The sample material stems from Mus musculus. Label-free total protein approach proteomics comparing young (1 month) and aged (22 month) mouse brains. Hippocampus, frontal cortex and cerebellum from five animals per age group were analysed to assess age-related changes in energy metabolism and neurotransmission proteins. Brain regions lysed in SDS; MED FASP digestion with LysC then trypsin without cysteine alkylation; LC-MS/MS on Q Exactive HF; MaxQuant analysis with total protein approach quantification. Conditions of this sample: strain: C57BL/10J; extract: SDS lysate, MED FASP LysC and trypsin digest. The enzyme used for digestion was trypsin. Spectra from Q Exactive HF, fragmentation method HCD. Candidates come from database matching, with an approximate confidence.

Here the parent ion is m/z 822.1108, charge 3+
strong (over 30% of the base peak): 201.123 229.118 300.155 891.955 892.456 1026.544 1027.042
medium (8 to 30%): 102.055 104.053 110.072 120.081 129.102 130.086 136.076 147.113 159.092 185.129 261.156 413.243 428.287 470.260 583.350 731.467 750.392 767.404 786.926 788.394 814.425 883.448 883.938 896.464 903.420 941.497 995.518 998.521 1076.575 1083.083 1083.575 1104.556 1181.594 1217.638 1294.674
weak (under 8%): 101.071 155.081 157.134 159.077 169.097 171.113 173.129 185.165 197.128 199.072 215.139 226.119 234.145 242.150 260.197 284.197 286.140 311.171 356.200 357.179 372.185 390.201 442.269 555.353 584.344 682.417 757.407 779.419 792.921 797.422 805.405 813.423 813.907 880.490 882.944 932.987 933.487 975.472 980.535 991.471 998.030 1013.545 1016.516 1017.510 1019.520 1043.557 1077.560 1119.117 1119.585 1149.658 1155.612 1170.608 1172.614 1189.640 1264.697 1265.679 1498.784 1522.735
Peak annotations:
y1+ +K 147.113
y2+ +N 261.156
y3+ +E 390.201
y7+ 788.394
y8+ +N[+0.9840] 903.420
y9+ +I 1016.516
y13++ 757.407
y16++ +PGD 891.955
y17++ +V 941.497
y18++ +L 998.030
y19++ +G 1026.544
y20++ +L 1083.083
b2+ +DL 229.118
b3+ +A 300.155
b4+ +L 413.243
b5+ +G 470.260
b6+ +L 583.350
b7+ +V 682.417
y1-H2O+ 129.102
y1-NH3+ 130.086
y3-H2O+ 372.185
y6-H2O++ 357.179
y16-H2O++ 882.944
y16-NH3++ 883.448
y17-NH3++ 932.987
a2+ 201.123
a5+ 442.269
a6+ 555.353
PG internal 155.081
LA-CO internal 157.134
LG internal 171.113
LA internal 185.129
VP internal 197.128
ALG internal 242.150
LGL internal 284.197
IN[+0.9840]G internal 286.140
imm(Q) 101.071
imm(E) 102.055
y16++ isotope 892.456
y17-NH3++ isotope 933.487
y19++ isotope 1027.042
y20++ isotope 1083.575
Best hit: DLALGLVPGDRLVEIN[+0.9840]GQNVENK
Confidence in the match: 99%
Other candidates: -
Mass error: +5.5 ppm; Bonds covered: 13 of 22; Protein's organism: Mus musculus; Precursor neutral mass: 2463.311 Da